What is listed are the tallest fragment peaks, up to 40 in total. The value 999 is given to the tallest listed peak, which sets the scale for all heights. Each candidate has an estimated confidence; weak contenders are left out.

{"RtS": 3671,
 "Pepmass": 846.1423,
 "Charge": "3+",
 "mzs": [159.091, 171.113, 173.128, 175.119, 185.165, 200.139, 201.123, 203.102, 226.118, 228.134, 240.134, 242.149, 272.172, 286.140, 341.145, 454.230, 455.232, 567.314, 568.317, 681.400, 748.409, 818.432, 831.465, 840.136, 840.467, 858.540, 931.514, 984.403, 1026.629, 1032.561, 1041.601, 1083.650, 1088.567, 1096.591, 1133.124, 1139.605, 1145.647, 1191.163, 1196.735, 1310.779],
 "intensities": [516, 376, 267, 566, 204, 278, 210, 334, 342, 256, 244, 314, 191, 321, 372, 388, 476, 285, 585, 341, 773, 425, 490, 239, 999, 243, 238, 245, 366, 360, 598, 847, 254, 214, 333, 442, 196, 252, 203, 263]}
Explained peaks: 840.467 is precursor-NH3+++; 748.409 is y12++; 1041.601 is b10; 175.119 is y1; 1139.605 is y20-NH3++; 818.432 is y6-NH3; 1032.561 is y8-NH3; 1133.124 is b20++; 840.136 is precursor-H2O+++; 931.514 is y7-NH3; 1145.647 is y9-NH3; 272.172 is y2
Interpretation: LKSGTRVALDMTTLTIMRYLPR (60%) / something else (40%)
Neutral mass: 2535.405 Da

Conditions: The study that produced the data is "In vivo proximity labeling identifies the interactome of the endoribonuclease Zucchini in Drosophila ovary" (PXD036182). Organism of origin: Drosophila melanogaster. Experimental condition: material: ovary; genotype: transgenic Zucchini-TurboID; treatment: bait: Zucchini-TurboID; extract: streptavidin-enriched biotinylated peptides. The proteins had been digested by trypsin. The instrument was Orbitrap Eclipse, and the fragmentation method was HCD.